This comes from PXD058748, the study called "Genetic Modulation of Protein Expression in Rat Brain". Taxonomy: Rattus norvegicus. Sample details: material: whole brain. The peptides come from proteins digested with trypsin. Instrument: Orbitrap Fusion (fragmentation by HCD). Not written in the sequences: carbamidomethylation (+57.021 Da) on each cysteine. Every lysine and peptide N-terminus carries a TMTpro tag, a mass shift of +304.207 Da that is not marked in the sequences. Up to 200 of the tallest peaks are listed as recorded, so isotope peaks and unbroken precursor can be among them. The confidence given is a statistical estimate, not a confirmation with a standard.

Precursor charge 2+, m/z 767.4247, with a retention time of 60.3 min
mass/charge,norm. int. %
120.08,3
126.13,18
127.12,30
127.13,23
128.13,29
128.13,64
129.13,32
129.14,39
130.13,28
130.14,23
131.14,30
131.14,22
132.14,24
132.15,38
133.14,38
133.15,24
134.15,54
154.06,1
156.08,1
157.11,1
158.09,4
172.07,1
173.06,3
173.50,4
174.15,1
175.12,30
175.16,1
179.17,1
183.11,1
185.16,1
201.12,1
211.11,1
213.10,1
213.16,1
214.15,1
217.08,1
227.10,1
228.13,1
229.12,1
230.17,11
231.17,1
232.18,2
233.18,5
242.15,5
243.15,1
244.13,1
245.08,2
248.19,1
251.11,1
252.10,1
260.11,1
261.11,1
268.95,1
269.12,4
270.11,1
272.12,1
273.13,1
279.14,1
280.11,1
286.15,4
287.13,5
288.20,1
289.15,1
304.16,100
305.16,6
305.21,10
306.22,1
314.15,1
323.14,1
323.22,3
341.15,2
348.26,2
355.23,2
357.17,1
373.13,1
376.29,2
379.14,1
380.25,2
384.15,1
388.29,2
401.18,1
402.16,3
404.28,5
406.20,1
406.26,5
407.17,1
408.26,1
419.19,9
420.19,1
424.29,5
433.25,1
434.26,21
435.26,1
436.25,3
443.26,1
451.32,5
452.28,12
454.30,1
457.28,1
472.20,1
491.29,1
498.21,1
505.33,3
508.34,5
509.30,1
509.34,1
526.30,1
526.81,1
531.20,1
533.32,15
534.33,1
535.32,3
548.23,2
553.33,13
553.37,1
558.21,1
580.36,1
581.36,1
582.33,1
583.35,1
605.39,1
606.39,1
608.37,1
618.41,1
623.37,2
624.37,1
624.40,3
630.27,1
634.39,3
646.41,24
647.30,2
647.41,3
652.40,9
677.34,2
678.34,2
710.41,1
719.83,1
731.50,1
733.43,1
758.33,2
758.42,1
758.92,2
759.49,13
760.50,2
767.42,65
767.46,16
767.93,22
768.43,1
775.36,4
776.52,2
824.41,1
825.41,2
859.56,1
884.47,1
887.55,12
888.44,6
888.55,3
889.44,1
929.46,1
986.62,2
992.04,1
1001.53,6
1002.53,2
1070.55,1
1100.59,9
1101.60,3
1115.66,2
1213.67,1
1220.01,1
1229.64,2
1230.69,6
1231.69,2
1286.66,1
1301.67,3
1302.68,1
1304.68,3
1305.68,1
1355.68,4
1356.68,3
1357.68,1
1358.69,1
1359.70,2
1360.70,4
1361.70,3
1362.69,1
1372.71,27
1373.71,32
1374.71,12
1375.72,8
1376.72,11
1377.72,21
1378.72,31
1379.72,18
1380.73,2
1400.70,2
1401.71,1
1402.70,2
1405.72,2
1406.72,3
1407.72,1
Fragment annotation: [(304.16, "y2"), (767.42, "parent(2+)"), (128.13, "reporter"), (134.15, "reporter"), (129.14, "reporter"), (133.14, "reporter"), (132.15, "reporter"), (129.13, "reporter"), (131.14, "reporter"), (175.12, "y1"), (127.12, "reporter"), (128.13, "reporter"), (130.13, "reporter"), (646.41, "b3"), (132.14, "reporter"), (133.15, "reporter"), (127.13, "reporter"), (130.14, "reporter"), (131.14, "reporter"), (767.93, "parent(2+)+i"), (434.26, "b1"), (126.13, "reporter"), (533.32, "b2"), (759.49, "b4"), (887.55, "b5"), (305.21, "intact tag"), (1100.59, "y9"), (419.19, "y3"), (888.44, "y7"), (1230.69, "b8"), (1001.53, "y8"), (305.16, "y2+i"), (242.15, "int. LQ"), (287.13, "y2-NH3"), (406.26, "a1"), (158.09, "y1-NH3"), (775.36, "y6"), (286.15, "y2-H2O"), (1101.60, "y9+i"), (505.33, "a2"), (647.41, "b3+i"), (888.55, "b5+i"), (402.16, "y3-NH3"), (355.23, "int. LLQ"), (758.33, "y6-NH3"), (647.30, "y5"), (548.23, "y4"), (986.62, "b6"), (1231.69, "b8+i"), (760.50, "b4+i"), (245.08, "int. ED"), (1002.53, "y8+i"), (1115.66, "b7"), (758.92, "parent-NH3(2+)"), (401.18, "y3-H2O"), (731.50, "a4"), (217.08, "int. ED-CO"), (758.42, "parent-H2O(2+)"), (454.30, "int. VLLQ"), (435.26, "b1+i"), (889.44, "y7+i"), (357.17, "int. QVE"), (211.11, "int. VE-H2O"), (618.41, "a3"), (420.19, "y3+i"), (201.12, "int. VE-CO"), (531.20, "y4-NH3"), (185.16, "int. VL-CO"), (157.11, "y1-H2O"), (229.12, "int. VE"), (630.27, "y5-NH3"), (859.56, "a5"), (306.22, "intact tag+i"), (472.20, "int. QVED"), (534.33, "b2+i"), (1213.67, "b8-NH3"), (213.16, "int. VL"), (214.15, "int. LQ-CO"), (228.13, "int. QV"), (768.43, "parent(2+)+2i"), (243.15, "int. LQ+i")]
ID: EVLLQVEDER
Est. probability: 99%
Alternative assignments: none in contention
Calculated mass: 1532.8371 Da | Bonds covered: 9 of 9 | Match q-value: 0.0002